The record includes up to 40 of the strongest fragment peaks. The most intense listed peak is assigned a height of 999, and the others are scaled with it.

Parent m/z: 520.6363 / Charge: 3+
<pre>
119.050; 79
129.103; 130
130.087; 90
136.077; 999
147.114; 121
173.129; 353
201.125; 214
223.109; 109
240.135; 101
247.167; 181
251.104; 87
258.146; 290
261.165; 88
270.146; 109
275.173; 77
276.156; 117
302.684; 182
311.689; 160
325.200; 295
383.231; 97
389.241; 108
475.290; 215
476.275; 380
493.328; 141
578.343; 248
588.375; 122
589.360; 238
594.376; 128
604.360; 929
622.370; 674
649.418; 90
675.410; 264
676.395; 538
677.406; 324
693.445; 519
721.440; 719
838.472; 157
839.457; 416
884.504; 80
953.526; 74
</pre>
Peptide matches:
* PARPVTVYSISLQ[Deamidated]K: 95%
PTMs: deamidation on Q13
Chemical formula: C71H118N18O21
Precursor error: +9.7 ppm
Share of listed intensity explained: 78%
Observed mass: 1558.887 Da
Stretches of unproven order: P1-R3, P4-V5
Annotation: [(147.114, "y1"), (276.156, "y2"), (389.241, "y3"), (476.275, "y4"), (589.360, "y5"), (676.395, "y6"), (839.457, "y7"), (325.200, "b3"), (261.165, "b5^2"), (622.370, "b6"), (311.689, "b6^2"), (721.440, "b7"), (884.504, "b8"), (129.103, "y1-H2O"), (130.087, "y1-NH3"), (258.146, "y2-H2O"), (604.360, "b6-H2O"), (302.684, "b6-H2O^2"), (953.526, "b9-H2O"), (594.376, "a6"), (693.445, "a7"), (173.129, "int VT-CO"), (201.125, "int VT"), (223.109, "int YS-CO"), (251.104, "int YS"), (136.077, "imm. Y")]

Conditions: Biological source: Homo sapiens. Cleavage enzyme: trypsin. The experiment used HCD for fragmentation.